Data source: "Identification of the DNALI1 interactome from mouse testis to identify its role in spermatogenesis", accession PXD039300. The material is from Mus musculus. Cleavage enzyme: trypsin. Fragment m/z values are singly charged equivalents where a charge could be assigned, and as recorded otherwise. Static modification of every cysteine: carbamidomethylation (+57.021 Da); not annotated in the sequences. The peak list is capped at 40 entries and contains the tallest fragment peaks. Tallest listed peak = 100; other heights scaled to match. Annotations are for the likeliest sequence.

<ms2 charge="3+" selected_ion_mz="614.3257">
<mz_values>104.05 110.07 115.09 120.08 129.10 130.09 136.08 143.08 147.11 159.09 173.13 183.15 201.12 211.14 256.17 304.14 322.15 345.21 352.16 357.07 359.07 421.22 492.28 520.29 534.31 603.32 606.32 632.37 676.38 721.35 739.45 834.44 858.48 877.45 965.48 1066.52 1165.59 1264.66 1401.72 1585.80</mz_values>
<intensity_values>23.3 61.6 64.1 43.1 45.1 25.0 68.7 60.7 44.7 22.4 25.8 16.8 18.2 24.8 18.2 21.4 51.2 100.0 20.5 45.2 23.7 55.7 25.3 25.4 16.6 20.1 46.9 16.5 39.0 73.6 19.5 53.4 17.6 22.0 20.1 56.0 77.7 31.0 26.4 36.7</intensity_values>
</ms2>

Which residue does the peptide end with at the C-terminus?
The residue is lysine (K).

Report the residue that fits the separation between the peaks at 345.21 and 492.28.
Spacing 147.07 -> phenylalanine (F), residue mass 147.07.

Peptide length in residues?
Number of residues: 17.

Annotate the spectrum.
104.05: imm. M | 110.07: imm. H | 115.09: a2 | 120.08: imm. F | 129.10: y1-H2O | 130.09: y1-NH3 | 143.08: b2 | 147.11: y1 | 173.13: int VT-CO | 183.15: int LP-CO | 201.12: int VT | 211.14: int LP | 256.17: b3 | 304.14: int PSH-H2O | 322.15: int PSH | 345.21: y3 | 421.22: int PSHV | 492.28: y4 | 520.29: int PSHVV | 606.32: y5 | 676.38: b7 | 721.35: y6 | 834.44: y7 | 858.48: b9-H2O | 965.48: y8 | 1066.52: y9 | 1165.59: y10 | 1264.66: y11 | 1401.72: y12 | 1585.80: y14

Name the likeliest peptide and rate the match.
#1 AALPSHVVTMLDNFPTK - high

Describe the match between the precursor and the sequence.
m/z (calc) = 614.3257; error = 0.0 ppm.

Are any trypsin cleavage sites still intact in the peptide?
No.